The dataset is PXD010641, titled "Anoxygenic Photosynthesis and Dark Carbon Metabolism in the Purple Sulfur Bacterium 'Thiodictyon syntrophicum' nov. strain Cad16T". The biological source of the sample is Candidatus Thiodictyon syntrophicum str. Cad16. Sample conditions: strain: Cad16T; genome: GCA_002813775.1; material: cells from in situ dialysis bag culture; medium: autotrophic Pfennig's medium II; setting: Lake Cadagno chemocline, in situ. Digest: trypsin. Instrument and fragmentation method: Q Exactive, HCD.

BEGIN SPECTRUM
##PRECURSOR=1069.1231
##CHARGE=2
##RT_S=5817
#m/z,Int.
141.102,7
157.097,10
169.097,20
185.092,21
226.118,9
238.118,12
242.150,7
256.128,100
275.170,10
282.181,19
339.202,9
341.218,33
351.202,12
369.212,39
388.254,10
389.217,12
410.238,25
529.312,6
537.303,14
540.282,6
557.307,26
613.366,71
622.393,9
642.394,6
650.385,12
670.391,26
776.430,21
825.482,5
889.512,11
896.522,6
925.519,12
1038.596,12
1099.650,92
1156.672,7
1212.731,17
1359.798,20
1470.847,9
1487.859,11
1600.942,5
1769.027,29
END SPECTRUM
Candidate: SPALPAIQFIPILYPQLAGK
How sure: confident
Could also be: none found
Mods: none
Chemical formula: C104H165N23O25
Mass error: -1.4 ppm
Intensity explained: 94%
Backbone bonds with an ion: 13 of 19
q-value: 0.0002
Species: Candidatus Thiodictyon
Matched peaks:
141.102  int PA-CO
157.097  a2
169.097  int PA
185.092  b2
226.118  int PQ
238.118  b3-H2O
242.150  int IQ
256.128  b3
275.170  y3
282.181  int PAL
339.202  int PQL
341.218  a4
351.202  b4-H2O
369.212  b4
388.254  y4
389.217  int IQF
410.238  int PAIQ
537.303  b6
557.307  int PAIQF
613.366  y6
622.393  a7
650.385  b7
670.391  int PAIQFI
776.430  y7
889.512  y8
925.519  b9
1038.596  b10
1099.650  y10
1212.731  y11
1359.798  y12
1487.859  y13
1600.942  y14
1769.027  y16